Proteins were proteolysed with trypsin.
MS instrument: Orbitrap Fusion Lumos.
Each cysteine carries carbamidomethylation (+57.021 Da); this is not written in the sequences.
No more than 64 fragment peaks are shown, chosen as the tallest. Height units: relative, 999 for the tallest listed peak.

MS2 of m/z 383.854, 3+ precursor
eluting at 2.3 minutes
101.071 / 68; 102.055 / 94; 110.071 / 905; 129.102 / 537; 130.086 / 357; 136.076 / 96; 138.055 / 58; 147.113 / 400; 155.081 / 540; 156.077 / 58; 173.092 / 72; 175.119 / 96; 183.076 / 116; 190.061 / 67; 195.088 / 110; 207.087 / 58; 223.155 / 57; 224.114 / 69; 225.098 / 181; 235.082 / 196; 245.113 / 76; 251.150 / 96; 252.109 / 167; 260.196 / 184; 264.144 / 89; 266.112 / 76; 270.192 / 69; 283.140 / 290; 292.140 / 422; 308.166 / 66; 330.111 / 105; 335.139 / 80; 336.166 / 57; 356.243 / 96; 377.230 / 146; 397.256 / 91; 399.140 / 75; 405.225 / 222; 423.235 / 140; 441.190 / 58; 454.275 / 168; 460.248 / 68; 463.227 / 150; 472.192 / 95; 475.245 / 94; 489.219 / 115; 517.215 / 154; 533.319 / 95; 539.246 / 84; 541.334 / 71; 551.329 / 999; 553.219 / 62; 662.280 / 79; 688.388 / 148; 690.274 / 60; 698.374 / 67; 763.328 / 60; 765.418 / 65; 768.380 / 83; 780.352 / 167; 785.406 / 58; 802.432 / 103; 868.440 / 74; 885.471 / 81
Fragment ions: y_1 +K (147.11) | y_2 +L (260.20) | y_3 +H (397.26) | y_4 +G (454.28) | y_5 +P (551.33) | y_6 +H (688.39) | y_7 +N (802.43) | y_1-H2O (129.10) | y_1-NH3 (130.09) | y_7-NH3 (785.41) | y_8-CH4SO (885.47) | b_2-H2O (183.08) | b_3-H2O (330.11) | a_1 (102.06) | a_2 (173.09) | int HPG (292.14) | int PGHL (405.23) | imm. H (110.07)
Ranked matches:
#1 EAM[+15.9949]NHPGHLK (99%)
PTMs: oxidation on M3
Elemental formula: C48H76N16O15S
Calculated monoisotopic mass: 1148.5397 Da
Bonds covered: 7 of 9
Measured neutral mass: 1148.540 Da
Residues the ladder does not order: E1-M3